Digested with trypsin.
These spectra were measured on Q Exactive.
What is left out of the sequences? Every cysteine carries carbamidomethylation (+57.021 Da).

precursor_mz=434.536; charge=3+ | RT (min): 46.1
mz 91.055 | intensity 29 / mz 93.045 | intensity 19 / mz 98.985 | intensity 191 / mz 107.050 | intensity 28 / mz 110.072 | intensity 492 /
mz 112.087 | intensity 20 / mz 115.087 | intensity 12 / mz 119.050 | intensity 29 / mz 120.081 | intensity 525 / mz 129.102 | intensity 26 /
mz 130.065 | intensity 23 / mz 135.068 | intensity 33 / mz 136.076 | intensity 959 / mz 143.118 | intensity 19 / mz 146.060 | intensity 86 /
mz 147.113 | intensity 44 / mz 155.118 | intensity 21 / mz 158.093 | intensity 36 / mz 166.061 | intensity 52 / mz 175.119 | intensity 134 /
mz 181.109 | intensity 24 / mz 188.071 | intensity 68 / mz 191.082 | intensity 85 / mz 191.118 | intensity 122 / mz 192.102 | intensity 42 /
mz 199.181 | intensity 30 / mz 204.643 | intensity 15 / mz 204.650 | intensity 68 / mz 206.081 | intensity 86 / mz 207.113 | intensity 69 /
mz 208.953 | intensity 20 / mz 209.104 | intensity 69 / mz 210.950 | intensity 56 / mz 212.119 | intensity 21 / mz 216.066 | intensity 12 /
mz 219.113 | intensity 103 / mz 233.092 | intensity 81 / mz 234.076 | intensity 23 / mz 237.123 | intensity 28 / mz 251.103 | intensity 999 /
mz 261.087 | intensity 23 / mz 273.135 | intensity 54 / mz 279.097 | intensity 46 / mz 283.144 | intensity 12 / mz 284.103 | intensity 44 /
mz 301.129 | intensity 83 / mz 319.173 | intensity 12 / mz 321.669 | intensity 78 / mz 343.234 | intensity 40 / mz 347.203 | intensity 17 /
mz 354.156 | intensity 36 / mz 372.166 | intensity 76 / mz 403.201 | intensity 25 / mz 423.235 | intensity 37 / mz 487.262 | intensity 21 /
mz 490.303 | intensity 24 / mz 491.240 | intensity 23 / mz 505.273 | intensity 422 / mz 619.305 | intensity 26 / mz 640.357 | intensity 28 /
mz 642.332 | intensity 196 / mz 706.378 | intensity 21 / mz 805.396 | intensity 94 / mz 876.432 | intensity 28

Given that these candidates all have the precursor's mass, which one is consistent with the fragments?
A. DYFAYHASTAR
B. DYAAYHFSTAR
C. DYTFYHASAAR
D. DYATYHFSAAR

Choice A (DYFAYHASTAR).

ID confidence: 0.99
Marked peaks:
251.103 a2
136.076 immonium Y
120.081 immonium F
110.072 immonium H
505.273 y5
642.332 y6
175.119 y1
191.118 int FA-CO
219.113 int FA
805.396 y7
301.129 int YH
321.669 y6++
372.166 int AYH
209.104 int HA
273.135 int YH-CO
279.097 b2
158.093 y1-NH3
876.432 y8
403.201 y7++
181.109 int HA-CO
261.087 b2-H2O
487.262 y5-H2O
112.087 immonium R-NH3
347.203 y3